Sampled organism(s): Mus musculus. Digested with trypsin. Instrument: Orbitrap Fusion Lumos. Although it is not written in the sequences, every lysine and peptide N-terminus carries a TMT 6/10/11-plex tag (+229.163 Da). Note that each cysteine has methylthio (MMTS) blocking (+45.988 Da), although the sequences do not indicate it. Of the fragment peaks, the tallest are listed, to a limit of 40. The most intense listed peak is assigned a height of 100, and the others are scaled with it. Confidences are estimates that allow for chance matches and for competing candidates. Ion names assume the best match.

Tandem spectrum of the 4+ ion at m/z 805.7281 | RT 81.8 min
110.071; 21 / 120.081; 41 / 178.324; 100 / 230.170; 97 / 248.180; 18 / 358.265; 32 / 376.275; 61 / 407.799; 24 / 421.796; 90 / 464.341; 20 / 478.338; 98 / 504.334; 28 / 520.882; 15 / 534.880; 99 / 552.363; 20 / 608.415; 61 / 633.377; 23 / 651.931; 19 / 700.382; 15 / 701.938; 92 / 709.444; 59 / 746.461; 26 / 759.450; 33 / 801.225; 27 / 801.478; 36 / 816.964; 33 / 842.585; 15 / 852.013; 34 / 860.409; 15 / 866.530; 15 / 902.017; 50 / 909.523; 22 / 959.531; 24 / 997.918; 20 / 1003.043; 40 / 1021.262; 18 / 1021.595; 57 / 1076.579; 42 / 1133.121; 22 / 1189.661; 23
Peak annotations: y1 (376.275), y2 (504.334), y3 (633.377), y4 (746.461), y5(2+) (552.363), y8(2+) (701.938), y9(2+) (759.450), y10(2+) (816.964), y12(2+) (902.017), y13(2+) (959.531), y14(2+) (1003.043), y15(2+) (1076.579), y16(2+) (1133.121), y17(2+) (1189.661), b4 (842.585), b4(2+) (421.796), b5(2+) (478.338), b6(2+) (534.880), b7(2+) (608.415), b8(2+) (651.931), b9(2+) (709.444), b12(2+) (852.013), b13(2+) (909.523), y1-H2O (358.265), precursor-H2O(4+) (801.225), precursor-NH3(4+) (801.478), immonium F (120.081), whole tag (230.170)
First choice: GKVVLLFSDGLDDGIEKLEQK
How sure: 0.99
Also possible: none close
Modifications: only the fixed ones | Formula: C135[13C]16H251N29[15N]4O42 | Calculated monoisotopic mass: 3218.8938 Da | Precursor error: -3.2 ppm | Backbone bonds with an ion: 14 of 20 | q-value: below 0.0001 | Source protein: Collagen alpha-6(VI) chain (Col6a6, Q8C6K9) | Position in protein: 1295-1315 | Precursor neutral mass: 3218.883 Da